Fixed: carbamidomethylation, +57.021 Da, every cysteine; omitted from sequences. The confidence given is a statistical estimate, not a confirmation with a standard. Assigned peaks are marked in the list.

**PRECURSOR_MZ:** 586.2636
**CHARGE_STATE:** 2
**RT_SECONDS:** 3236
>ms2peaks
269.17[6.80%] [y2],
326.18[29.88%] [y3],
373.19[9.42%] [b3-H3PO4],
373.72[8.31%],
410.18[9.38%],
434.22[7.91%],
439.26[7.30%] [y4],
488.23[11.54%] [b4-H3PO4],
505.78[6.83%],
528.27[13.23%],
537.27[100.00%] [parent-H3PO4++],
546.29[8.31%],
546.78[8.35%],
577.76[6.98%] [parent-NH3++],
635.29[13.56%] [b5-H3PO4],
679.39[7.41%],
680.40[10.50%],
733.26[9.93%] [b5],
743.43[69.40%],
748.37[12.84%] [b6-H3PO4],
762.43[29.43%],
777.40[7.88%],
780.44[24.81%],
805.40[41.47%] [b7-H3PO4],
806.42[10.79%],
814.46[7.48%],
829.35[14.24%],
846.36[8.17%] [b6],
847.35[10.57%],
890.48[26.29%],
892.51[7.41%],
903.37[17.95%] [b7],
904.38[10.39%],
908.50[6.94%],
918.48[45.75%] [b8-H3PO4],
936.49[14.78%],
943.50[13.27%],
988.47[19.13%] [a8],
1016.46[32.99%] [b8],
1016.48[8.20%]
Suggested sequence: RFS[+79.9663]DFLGLH
Assignment confidence: 99%
Mods: phosphorylation on S3
Monoisotopic mass: 1170.5223 Da
Error: -8.2 ppm
Explained intensity: 52%
Bonds covered: 4 of 8
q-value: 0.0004
Protein match: Sorting nexin-2 (SNX2, O60749)
Position in protein: 183-191
Observed mass: 1170.513 Da
Specificity: one end was not made by the enzyme

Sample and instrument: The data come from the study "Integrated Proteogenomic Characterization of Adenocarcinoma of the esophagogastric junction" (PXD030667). Taxonomy: Homo sapiens. Proteolytic enzyme: trypsin. Data acquired on autoflex.